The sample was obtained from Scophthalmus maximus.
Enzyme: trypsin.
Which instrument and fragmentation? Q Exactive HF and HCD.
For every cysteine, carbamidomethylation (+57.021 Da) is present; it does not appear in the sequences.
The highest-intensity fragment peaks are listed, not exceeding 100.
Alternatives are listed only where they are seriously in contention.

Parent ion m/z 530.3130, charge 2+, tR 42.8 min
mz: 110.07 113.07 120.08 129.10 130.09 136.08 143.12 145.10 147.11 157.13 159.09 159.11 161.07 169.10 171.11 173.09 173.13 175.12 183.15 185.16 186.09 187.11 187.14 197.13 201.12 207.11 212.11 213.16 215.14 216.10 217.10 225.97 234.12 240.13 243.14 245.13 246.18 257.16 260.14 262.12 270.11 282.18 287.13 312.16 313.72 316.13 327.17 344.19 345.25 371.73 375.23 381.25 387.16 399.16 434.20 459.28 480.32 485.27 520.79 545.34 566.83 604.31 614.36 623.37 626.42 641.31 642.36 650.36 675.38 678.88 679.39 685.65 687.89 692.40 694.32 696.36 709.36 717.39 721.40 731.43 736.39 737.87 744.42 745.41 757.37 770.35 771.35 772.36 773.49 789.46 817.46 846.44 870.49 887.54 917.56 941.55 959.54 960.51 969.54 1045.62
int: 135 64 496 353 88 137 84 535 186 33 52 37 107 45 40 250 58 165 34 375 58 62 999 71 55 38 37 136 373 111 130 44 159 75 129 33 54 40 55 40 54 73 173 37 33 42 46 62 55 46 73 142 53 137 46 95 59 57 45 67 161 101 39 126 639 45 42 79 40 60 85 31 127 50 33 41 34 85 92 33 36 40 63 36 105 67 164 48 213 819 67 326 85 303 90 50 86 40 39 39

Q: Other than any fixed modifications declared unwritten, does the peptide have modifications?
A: None to report.

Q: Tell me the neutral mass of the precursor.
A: Result 1058.611 Da; calc: (m/z − 1.00728) × 2.

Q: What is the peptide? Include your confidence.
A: TANFPALVVK (very high, 99%)

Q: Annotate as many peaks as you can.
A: 120.08 = immonium F; 129.10 = y1-H2O; 130.09 = y1-NH3; 145.10 = a2; 147.11 = y1; 173.09 = b2; 246.18 = y2; 270.11 = b3-NH3; 282.18 = int. PAL; 287.13 = b3; 313.72 = y6 2+; 345.25 = y3; 381.25 = int. PALV; 434.20 = b4; 480.32 = int. PALVV; 626.42 = y6; 773.49 = y7; 887.54 = y8; 941.55 = y9-NH3
Probably mixed in: KLEAAEDIAFQLSR/3 at m/z 530.96, with 175.12 = y1; 375.23 = y3; 650.36 = y5; 721.40 = y6; 757.37 = b7